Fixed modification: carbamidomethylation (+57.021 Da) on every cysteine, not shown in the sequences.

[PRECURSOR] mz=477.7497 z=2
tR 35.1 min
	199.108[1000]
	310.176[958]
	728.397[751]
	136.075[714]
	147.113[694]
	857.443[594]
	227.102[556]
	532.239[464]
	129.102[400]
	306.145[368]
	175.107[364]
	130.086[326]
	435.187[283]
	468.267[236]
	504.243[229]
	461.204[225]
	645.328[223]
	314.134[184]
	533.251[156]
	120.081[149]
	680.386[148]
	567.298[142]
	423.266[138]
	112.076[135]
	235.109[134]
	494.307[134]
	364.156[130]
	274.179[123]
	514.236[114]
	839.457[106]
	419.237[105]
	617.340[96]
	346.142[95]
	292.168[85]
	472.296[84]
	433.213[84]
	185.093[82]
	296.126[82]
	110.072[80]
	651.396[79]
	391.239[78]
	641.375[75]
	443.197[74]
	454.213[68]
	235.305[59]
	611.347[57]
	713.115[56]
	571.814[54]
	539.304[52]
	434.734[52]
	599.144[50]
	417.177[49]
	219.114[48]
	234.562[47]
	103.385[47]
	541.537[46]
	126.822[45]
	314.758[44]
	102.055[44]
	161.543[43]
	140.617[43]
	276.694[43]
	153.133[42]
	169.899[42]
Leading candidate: PESFAIYK 99%
Modifications: none; Molecular formula: C46H67N9O13; Calculated monoisotopic mass: 953.4858 Da; Precursor mass error: -1.0 ppm; Cleavages seen: 7 of 7; Order not fixed by the main ion series: none
Annotation: 199.11 a2, 310.18 y2, 728.40 y6, 136.08 immonium Y, 147.11 y1, 857.44 y7, 227.10 b2, 532.24 b5, 129.10 y1-H2O, 306.15 internal SFA, 130.09 y1-NH3, 435.19 internal ESFA, 504.24 a5, 461.20 b4, 645.33 b6, 314.13 b3, 120.08 immonium F, 423.27 y3, 235.11 internal SF, 514.24 b5-H2O, 292.17 y2-H2O, 296.13 b3-H2O, 641.38 y5, 443.20 b4-H2O, 219.11 internal FA, 102.06 immonium E

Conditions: The sample is from Homo sapiens. The peptides result from digestion with trypsin. Fragmented using HCD.